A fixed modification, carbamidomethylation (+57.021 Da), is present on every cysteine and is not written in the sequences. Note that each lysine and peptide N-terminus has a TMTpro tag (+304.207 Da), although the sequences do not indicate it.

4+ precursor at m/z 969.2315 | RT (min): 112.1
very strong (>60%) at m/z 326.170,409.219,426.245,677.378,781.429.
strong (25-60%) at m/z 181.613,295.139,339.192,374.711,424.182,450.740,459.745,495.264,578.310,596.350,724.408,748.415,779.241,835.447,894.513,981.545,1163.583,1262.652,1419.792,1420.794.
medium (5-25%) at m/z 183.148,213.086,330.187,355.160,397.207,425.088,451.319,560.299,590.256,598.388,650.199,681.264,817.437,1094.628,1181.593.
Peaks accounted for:
y4: 426.25
y6: 596.35
y8: 724.41
y9: 781.43
y10: 894.51
y11: 981.55
y12: 1094.63
y15: 1419.79
b3: 578.31
b4: 677.38
b5: 748.42
b6: 835.45
y4-NH3: 409.22
b3-H2O: 560.30
b6-H2O: 817.44
b10-H3PO4: 1163.58
b11-H3PO4: 1262.65
internal PD: 213.09
internal PDL: 326.17
internal PQE: 355.16
internal PDLA: 397.21
y15 M+1: 1420.79
Peptide matches:
1) GESVAST[Phospho]ASSVPCSPQEPDLAPLDLSLGGAGIPGPR (55%)
2) GESVASTASSVPCS[Phospho]PQEPDLAPLDLSLGGAGIPGPR (30%)
3) other (15%)
The fragments leave the site open.
Protein: Coiled-coil domain-containing protein 9B (CCDC9B, Q6ZUT6)
Organism: Homo sapiens
Precursor neutral mass: 3872.897 Da

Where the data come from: The sample material stems from Homo sapiens. The sample: strain: RPE1; material: cells; tmt mix: wild type and Cdh1 mutant, barasertib and untreated. Protein cleavage by trypsin. For these measurements the instrument was Orbitrap Eclipse and fragmentation was done by HCD.